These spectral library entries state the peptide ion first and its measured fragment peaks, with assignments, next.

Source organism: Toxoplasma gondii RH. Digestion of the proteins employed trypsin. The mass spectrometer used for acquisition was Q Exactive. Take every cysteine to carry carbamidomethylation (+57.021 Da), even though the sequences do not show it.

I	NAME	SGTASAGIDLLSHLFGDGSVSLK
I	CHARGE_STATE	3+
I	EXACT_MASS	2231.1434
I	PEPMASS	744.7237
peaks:
159.078,154
160.043,226
165.091,67
173.094,67
175.120,73
177.113,381
178.054,196
184.074,192
200.103,135
201.125,170
210.026,225
212.042,195
212.103,68
212.672,61
219.150,442
228.098,513 b3-H2O
229.120,165
246.110,280 b3
247.145,199
260.199,66 y2
271.141,96
286.142,167 internal GID
291.198,67
299.062,88
299.137,249 b4-H2O
300.158,224
301.062,180
335.093,331
347.230,254 y3
355.264,392
368.157,164
373.275,169
386.167,73 b5-H2O
387.180,182
393.087,90
409.162,159
431.277,196
449.148,70
590.352,247 y6
603.535,999
644.350,70
668.957,74
687.383,303
726.052,164
728.921,239
762.402,257 y8
800.459,80
823.396,87
849.489,87
879.476,78 y17++
909.471,455 y9
947.527,90
958.504,94 y19++
1022.546,234 y10
1159.612,191 y11
1246.640,161 y12
1247.640,219 y12 iso1
1287.702,236
1359.725,75 y13
1459.780,72
ID confidence: 99%

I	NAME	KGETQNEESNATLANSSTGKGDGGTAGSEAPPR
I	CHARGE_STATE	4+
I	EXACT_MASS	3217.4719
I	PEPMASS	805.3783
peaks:
256.092,56
269.126,63
272.173,140 y2
287.172,72 a3
352.198,194 y3-NH3
369.225,999 y3
440.263,912 y4
543.291,75
544.274,161 b5
550.731,62 b10-NH3++
569.312,274 y5
572.656,60
594.760,330 b11++
627.767,152
636.280,174 b12-H2O++
636.774,212 b12-NH3++
645.285,88 b12++
645.783,146
656.337,294 y6
658.316,67 b6
678.823,217 y15++
713.360,838 y7
729.348,63 y16++
772.866,73 y17++
773.371,211
784.401,390 y8
785.392,74
787.359,260 b7
816.380,79 y18++
864.895,173 y19-NH3++
873.416,325 y19++
891.407,152
900.407,171 y20-NH3++
908.928,318 y20++
916.403,404 b8
942.443,82
965.459,224 y21++
985.420,146 b9-H2O
999.488,408 y11
1000.474,85
1003.428,168 b9
1015.996,82 y22++
1016.474,166
1114.508,148 y12
1117.465,227 b10
1171.530,586 y13
1173.520,160
1188.507,279 b11
1271.556,318 b12-H2O
1272.540,197 b12-NH3
1289.557,243 b12
ID confidence: 99%

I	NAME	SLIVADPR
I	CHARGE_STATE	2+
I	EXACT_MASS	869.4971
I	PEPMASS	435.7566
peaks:
70.065,53 imm P
72.081,58 imm V
84.081,19
86.096,603 imm L/I
87.056,24
136.076,23
159.092,49
173.129,476 a2
175.119,101 y1
185.165,129 internal IV-CO
201.124,225 b2
213.159,48 internal IV
255.146,56 y2-NH3
272.172,999 y2
314.207,28 b3
458.239,38 y4
557.299,21 y5
ID confidence: 99%

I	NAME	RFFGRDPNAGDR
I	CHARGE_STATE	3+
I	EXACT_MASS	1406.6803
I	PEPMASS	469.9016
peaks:
102.055,109
110.071,114
112.087,109 imm R-NH3
115.087,93
116.070,49
120.081,414 imm F
129.102,999
130.087,145
131.118,225
136.076,110
147.113,208
157.109,34 y1-H2O
158.092,47 y1-NH3
175.119,562 y1
209.975,48
209.995,36
212.102,33
215.139,97
217.134,37
225.123,80
231.114,204
242.150,102
258.109,33
275.207,109
292.165,123
305.825,42
332.689,43 b5++
342.682,94
347.168,48 y3
354.209,170
381.689,50 b6-NH3++
390.201,349 b6++
418.204,138 y4
435.713,187
438.271,85
464.230,45 precursor-NH3+++
508.267,52 b4
521.270,39
525.295,36
532.249,48 y5
574.318,83
611.307,45
617.290,132 b11++
626.297,100 y11++
629.301,374 y6
638.356,47
638.846,107
666.383,44
762.367,128 b6-NH3
795.423,87
ID confidence: 99%

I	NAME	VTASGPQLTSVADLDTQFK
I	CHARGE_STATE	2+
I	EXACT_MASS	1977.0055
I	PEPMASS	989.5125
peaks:
147.113,107 y1
155.082,60 internal GP
173.129,77 a2
183.113,251 b2-H2O
201.124,136 b2
210.026,345
226.119,521 internal PQ
230.115,62 internal TQ
254.150,169 b3-H2O
283.141,196 internal GPQ
294.182,240 y2
299.135,57
309.158,59
339.205,144 internal PQL
370.170,108 internal SGPQ
396.227,67 internal GPQL
400.070,62
404.231,68 y3-H2O
405.215,94 y3-NH3
416.215,72 b5
419.225,105
422.242,169 y3
465.249,75
471.104,161
483.263,86
523.289,394 y4
561.304,105
605.305,71
623.320,69 b7-H2O
637.331,93
638.317,281 y5
662.331,104
675.344,102
676.341,140
736.402,77 b8-H2O
749.357,196
751.401,364 y6
773.390,70 y14-NH3++
781.910,79 y14++
791.369,150
843.403,89
862.445,71
866.427,293 y7
919.468,67
937.466,614 y8
971.486,111
972.484,152
1036.536,220 y9
1076.553,97
1078.530,63
1123.567,554 y10
1173.602,166
1194.601,79
1206.596,87 y11-H2O
1207.588,97 y11-NH3
1224.615,999 y11
1278.671,101
1319.681,72 y12-H2O
1337.699,381 y12
1365.667,99
1436.679,64
1448.729,76 y13-NH3
1562.816,238 y14
1619.836,140 y15
ID confidence: 99%

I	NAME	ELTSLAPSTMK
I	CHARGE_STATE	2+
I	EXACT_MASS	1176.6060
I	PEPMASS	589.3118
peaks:
84.044,141 imm E-H2O
86.097,343 imm L/I
147.112,66 y1
171.076,70
173.129,78
197.129,337
215.139,999 a2
225.123,200 b2-H2O
243.134,260 b2
268.128,71
278.155,76 y2
284.159,148
326.172,263 b3-H2O
367.197,72
377.182,297
379.199,164 y3
389.183,62
395.191,215
466.232,61 y4
563.286,944 y5
616.311,138 y6-H2O
634.325,717 y6
635.320,183
747.401,204 y7
834.433,215 y8
935.471,163 y9
ID confidence: 99%